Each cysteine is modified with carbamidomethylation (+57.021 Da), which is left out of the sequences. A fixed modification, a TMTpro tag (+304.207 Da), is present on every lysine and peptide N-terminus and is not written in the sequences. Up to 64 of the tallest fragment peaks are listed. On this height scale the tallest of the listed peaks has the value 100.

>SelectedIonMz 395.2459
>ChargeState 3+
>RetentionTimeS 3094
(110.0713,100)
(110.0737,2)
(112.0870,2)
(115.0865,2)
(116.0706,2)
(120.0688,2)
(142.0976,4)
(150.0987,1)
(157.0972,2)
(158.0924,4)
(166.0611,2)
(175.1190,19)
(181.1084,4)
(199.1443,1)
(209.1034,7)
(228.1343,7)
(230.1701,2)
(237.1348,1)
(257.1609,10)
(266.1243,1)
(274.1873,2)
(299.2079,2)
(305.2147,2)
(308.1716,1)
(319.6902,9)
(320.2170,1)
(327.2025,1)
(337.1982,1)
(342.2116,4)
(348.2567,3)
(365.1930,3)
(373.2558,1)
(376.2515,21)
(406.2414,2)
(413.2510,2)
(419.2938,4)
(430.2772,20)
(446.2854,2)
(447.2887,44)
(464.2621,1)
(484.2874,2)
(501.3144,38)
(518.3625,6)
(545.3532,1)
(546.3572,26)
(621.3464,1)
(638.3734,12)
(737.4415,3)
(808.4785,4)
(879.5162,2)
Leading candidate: AAVHAGVVR
Estimated confidence: confident, 99%
Also possible: none
Modified residues: only the fixed ones
Elemental formula: C46[13C]7H91N15[15N]2O13
Error: +0.1 ppm
Intensity explained: 93%
Bonds covered: 8 of 8
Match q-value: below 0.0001
Source protein: Cysteine-rich secretory protein LCCL domain-containing 1 (CRISPLD1, Q9H336)
Protein positions: 447-455
Protein's organism: Homo sapiens
Residues whose order the peaks leave open: none
Explained peaks: imm(H) 110.0713; imm(R-NH3) 112.0870; int(GV) 157.0972; y1-NH3 158.0924; y1 175.1190; int(HA-CO) 181.1084; int(VV) 199.1443; int(HA) 209.1034; int(AGV) 228.1343; int(VH) 237.1348; y2-NH3 257.1609; int(HAG) 266.1243; y2 274.1873; cleaved tag 305.2147; int(AVH) 308.1716; y6++ 319.6902; int(AGVV) 327.2025; b4++ 342.2116; a1 348.2567; int(VHAG) 365.1930; y3 373.2558; b1 376.2515; b6++ 406.2414; y4-NH3 413.2510; a2 419.2938; y4 430.2772; b2 447.2887; y5-NH3 484.2874; y5 501.3144; a3 518.3625; b3 546.3572; y6-NH3 621.3464; y6 638.3734; y7 737.4415; y8 808.4785

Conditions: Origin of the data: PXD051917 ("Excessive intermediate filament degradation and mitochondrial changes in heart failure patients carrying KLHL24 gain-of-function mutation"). The sample was obtained from Homo sapiens. Digestion protease: trypsin. The fragmentation method was HCD, and the measurements were made on Orbitrap Exploris 480.